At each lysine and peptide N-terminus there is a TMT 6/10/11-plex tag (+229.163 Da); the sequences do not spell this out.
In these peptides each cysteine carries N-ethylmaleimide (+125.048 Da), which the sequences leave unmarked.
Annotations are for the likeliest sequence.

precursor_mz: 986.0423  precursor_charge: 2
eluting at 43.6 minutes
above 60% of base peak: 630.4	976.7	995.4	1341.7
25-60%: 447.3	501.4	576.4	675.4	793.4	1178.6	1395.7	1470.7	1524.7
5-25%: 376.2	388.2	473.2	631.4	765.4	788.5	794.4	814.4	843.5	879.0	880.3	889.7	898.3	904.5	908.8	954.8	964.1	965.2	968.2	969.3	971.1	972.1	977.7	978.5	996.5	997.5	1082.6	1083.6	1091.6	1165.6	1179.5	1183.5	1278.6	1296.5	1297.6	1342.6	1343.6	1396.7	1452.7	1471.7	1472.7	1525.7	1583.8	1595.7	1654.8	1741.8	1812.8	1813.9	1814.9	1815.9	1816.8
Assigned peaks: y1+ (376.2), y2+ (447.3), y3+ (576.4), y4+ (675.4), y5+ (788.5), y6+ (889.7), y7+ (976.7), y8+ (1091.6), y9+ (1178.6), y10+ (1341.7), y11+ (1470.7), y12+ (1583.8), y13+ (1654.8), b2+ (388.2), b3+ (501.4), b4+ (630.4), b5+ (793.4), b6+ (880.3), b7+ (995.4), b8+ (1082.6), b9+ (1183.5), b10+ (1296.5), b11+ (1395.7), b12+ (1524.7), b13+ (1595.7), y11-H2O+ (1452.7), b9-H2O+ (1165.6), b10-H2O+ (1278.6), a3+ (473.2), a5+ (765.4), b4+ iso1 (631.4), b5+ iso1 (794.4), y7+ iso1 (977.7), b7+ iso1 (996.5), b8+ iso1 (1083.6), y9+ iso1 (1179.5), b10+ iso1 (1297.6), y10+ iso1 (1342.6), b11+ iso1 (1396.7), y11+ iso1 (1471.7), b12+ iso1 (1525.7)
Candidate sequences:
#1 SAIEYSDSTLVEAK	0.99
Share of listed intensity explained: 80%
Cleavages seen: 13 of 13
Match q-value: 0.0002
Protein match: Probable cysteine--tRNA ligase, mitochondrial (Cars2, Q8BYM8)
Residues: 336-349
Protein's organism: Mus musculus
Residues the ladder does not order: none

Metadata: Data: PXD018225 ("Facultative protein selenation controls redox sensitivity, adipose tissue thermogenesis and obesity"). The sample was obtained from Mus musculus. Enzymatic digestion was performed using trypsin. Tandem mass spectra were obtained on LTQ Orbitrap Velos by means of CID fragmentation. Fragment m/z values are accurate only to about 0.5.